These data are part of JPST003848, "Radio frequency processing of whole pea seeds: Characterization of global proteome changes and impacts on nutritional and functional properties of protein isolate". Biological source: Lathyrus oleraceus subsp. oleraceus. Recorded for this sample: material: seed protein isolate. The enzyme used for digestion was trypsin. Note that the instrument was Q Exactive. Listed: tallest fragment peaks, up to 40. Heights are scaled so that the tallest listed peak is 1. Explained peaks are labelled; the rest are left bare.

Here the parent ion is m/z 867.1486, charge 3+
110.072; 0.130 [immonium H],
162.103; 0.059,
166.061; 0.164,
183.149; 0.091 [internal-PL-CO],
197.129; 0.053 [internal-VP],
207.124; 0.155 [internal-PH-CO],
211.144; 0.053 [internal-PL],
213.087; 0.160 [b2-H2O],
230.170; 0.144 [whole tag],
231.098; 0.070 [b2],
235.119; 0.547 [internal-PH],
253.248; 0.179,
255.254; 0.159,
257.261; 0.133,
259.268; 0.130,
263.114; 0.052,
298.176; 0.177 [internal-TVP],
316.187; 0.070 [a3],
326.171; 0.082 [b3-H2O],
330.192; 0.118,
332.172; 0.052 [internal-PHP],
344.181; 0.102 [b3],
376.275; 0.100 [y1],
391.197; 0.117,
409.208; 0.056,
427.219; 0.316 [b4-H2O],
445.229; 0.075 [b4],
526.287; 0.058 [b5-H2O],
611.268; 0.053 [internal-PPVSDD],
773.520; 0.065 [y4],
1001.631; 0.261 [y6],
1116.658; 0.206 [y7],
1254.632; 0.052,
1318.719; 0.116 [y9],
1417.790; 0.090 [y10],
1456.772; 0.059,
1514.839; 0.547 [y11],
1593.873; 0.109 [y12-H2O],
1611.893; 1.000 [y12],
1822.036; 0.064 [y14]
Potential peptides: {"(ac)-STLTVPHPLPPVSDDVEQLRK(tmt)": "99%"}
Modifications: acetylation on the N-terminus and a TMT 6/10/11-plex tag on K21
Theoretical neutral mass: 2598.4220 Da
Precursor mass error: +0.8 ppm
Bonds covered: 12 of 20
Protein: Annexin (KIW84_022274, A0A9D4YC37)
Observed mass: 2598.424 Da
Order not shown by the fragments: S1-T2, V5-H7, P8-L9, S13-D14, V16-E17, Q18-R20